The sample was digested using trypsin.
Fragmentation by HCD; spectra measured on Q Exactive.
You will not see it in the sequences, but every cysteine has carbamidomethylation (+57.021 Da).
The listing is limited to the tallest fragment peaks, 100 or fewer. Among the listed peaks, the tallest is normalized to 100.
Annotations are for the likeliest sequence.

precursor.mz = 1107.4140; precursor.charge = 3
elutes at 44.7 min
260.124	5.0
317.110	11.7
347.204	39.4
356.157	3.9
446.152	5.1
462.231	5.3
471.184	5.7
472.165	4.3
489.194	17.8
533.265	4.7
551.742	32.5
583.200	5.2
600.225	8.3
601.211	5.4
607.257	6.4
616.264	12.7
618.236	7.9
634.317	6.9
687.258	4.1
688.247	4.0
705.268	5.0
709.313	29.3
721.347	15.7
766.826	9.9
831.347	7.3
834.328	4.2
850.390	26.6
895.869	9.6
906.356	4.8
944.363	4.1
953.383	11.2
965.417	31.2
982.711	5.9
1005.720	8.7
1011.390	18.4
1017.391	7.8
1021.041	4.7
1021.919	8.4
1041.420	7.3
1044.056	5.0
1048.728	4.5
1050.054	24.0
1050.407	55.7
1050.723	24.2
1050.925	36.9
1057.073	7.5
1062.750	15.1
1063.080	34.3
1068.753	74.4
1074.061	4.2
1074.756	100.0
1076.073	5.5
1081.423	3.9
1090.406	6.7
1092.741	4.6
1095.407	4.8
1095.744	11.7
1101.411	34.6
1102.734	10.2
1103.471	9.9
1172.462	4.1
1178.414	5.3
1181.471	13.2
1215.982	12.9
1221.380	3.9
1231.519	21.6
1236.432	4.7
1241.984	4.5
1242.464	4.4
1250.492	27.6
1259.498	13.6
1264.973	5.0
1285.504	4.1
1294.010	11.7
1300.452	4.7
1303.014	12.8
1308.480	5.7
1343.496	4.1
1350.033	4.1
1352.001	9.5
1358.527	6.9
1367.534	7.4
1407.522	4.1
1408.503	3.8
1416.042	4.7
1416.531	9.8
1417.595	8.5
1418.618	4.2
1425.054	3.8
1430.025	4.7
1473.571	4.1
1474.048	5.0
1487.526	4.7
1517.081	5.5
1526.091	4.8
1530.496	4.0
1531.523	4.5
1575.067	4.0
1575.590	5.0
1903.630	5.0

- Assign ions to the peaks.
  347.20 y3, 462.23 y4, 533.27 y5, 634.32 y6, 721.35 y7, 850.39 y8, 965.42 y9, 551.74 y10^2+, 1231.52 y11, 616.26 y11^2+, 709.31 y13^2+, 766.83 y14^2+, 831.35 y15^2+, 895.87 y16^2+, 953.38 y17^2+, 1021.92 y18^2+, 1181.47 y21^2+, 1264.97 y22^2+, 1308.48 y23^2+, 1352.00 y24^2+, 1416.53 y25^2+, 1474.05 y26^2+, 1021.04 y27^3+, 1050.05 y28^3+, 260.12 b3, 489.19 b5, 618.24 b6, 705.27 b7, 1530.50 b14, 1903.63 b17, 1178.41 b21^2+, 1300.45 b23^2+, 1487.53 b27^2+, 607.26 y11-H2O^2+, 1041.42 y19-H2O^2+, 1172.46 y21-H2O^2+, 1215.98 y22-H3PO4^2+, 1259.50 y23-H3PO4^2+, 1303.01 y24-H3PO4^2+, 1343.50 y24-NH3^2+, 1367.53 y25-H3PO4^2+, 1407.52 y25-H2O^2+, 1425.05 y26-H3PO4^2+, 356.16 b4-H2O, 471.18 b5-H2O, 472.17 b5-NH3, 600.23 b6-H2O, 601.21 b6-NH3, 687.26 b7-H2O, 688.25 b7-NH3, 1074.76 precursor-H3PO4^3+, 1101.41 precursor-H2O^3+, 317.11 int. SND, 446.15 int. SNDE

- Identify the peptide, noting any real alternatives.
  TASNDESSS[+79.9663]FDGHDEEDSVEHDESTADTAR
ID confidence: high, 98%